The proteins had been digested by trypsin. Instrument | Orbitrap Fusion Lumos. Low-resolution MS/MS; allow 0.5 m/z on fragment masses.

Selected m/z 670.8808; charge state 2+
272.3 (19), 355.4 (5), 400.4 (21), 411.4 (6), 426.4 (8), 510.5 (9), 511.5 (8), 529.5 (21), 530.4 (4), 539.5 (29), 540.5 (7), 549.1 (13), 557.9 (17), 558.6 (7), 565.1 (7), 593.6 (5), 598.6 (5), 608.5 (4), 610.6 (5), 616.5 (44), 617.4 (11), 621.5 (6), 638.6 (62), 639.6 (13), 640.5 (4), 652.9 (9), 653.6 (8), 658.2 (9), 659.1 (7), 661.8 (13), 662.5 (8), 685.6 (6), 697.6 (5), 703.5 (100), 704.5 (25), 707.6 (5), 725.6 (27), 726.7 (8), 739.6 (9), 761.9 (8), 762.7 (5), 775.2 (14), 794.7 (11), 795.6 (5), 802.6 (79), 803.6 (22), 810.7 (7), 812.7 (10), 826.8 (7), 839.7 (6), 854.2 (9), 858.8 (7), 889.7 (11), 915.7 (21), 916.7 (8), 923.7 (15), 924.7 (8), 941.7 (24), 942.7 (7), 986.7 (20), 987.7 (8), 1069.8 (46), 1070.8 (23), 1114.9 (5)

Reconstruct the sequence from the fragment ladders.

At charge 2+, a precursor m/z of 670.8808 gives a neutral mass of 1339.747 Da.

With water plus a proton (19.018) as the starting point, the y ladder from the C-terminus reads:
y2 272.3: +253.3 = a gap that fits P + R (order open)
y3 400.4: +128.1 = K/Q
y4 529.5: +129.1 = E
y5 616.5: +87.0 = S
y6 703.5: +87.0 = S
y7 802.6: +99.1 = V
y8 915.7: +113.1 = L/I
y9 986.7: +71.0 = A
y10 1114.9: +128.2 = K/Q
MH+ - last y ion: 225.9 = a gap that fits E + P, or L/I + L/I (order open)

Here is the b series, read from the N-terminus and starting from a proton (1.007):
b ion 355.4: +354.4 = residues left unassigned
b ion 426.4: +71.0 = A
b ion 539.5: +113.1 = L/I
b ion 638.6: +99.1 = V
b ion 725.6: +87.0 = S
b ion 812.7: +87.1 = S
b ion 941.7: +129.0 = E
b ion 1069.8: +128.1 = K/Q
Gap between the last b ion and the whole peptide (MH+, less water): 252.9 = a gap that fits P + R (order open)

That gives [225.9 Da](K/Q)ALVSSE(K/Q)[253.3 Da]; these steps do not settle the rest. L stands for leucine or isoleucine, which have the same mass.

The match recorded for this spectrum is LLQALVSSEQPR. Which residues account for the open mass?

Gap 225.9 -> LL (226.168)
Gap 253.3 -> PR (253.154)
Its calculated mass is 1339.746 Da, and the precursor gives 1339.747.

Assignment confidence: 99%
Ion assignments: 272.3 -> y2+, 355.4 -> b3+, 400.4 -> y3+, 426.4 -> b4+, 529.5 -> y4+, 530.4 -> y4+ M+1, 539.5 -> b5+, 540.5 -> b5+ M+1, 549.1 -> y10-H2O++, 557.9 -> y10++, 610.6 -> a6+, 616.5 -> y5+, 617.4 -> y5+ M+1, 621.5 -> b6-NH3+, 638.6 -> b6+, 639.6 -> b6+ M+1, 685.6 -> y6-H2O+, 697.6 -> a7+, 703.5 -> y6+, 704.5 -> y6+ M+1, 707.6 -> b7-H2O+, 725.6 -> b7+, 726.7 -> b7+ M+1, 794.7 -> b8-H2O+, 802.6 -> y7+, 803.6 -> y7+ M+1, 812.7 -> b8+, 915.7 -> y8+, 916.7 -> y8+ M+1, 923.7 -> b9-H2O+, 941.7 -> b9+, 942.7 -> b9+ M+1, 986.7 -> y9+, 987.7 -> y9+ M+1, 1069.8 -> b10+, 1070.8 -> b10+ M+1, 1114.9 -> y10+